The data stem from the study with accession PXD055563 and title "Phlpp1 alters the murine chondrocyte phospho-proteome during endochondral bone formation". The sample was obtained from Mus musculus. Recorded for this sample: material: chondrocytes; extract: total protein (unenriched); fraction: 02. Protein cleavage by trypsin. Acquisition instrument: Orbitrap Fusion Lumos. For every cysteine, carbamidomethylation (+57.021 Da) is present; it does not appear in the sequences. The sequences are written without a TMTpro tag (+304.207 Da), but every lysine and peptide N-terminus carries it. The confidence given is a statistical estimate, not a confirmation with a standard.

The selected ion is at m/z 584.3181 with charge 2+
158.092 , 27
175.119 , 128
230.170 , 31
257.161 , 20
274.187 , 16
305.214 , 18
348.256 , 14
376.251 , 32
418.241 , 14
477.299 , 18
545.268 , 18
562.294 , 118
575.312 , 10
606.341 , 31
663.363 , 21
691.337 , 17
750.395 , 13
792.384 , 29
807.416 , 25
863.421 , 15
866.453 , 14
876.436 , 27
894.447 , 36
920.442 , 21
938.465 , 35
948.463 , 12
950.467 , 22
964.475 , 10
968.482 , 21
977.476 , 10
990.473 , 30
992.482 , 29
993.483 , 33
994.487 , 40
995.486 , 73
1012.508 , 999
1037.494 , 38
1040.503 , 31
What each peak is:
ion	m/z
y1-17	158.092
y1	175.119
y2-17	257.161
y2	274.187
tag ion	305.214
a1	348.256
b1	376.251
y4	418.241
b2	477.299
y6-17	545.268
y6	562.294
precursor-18^2	575.312
b3	606.341
b4	663.363
y7	691.337
b5	750.395
y8	792.384
b6	807.416
a7	866.453
b7-18	876.436
b7	894.447
Suggested sequence: ATEGSGSVR (prob. 99%)
Mass error: +0.0 ppm | Protein match: E3 UFM1-protein ligase 1 (Ufl1, Q8CCJ3) | Residues: 425-433 | Protein's organism: Mus musculus | Observed mass: 1166.622 Da | Stretches of unproven order: none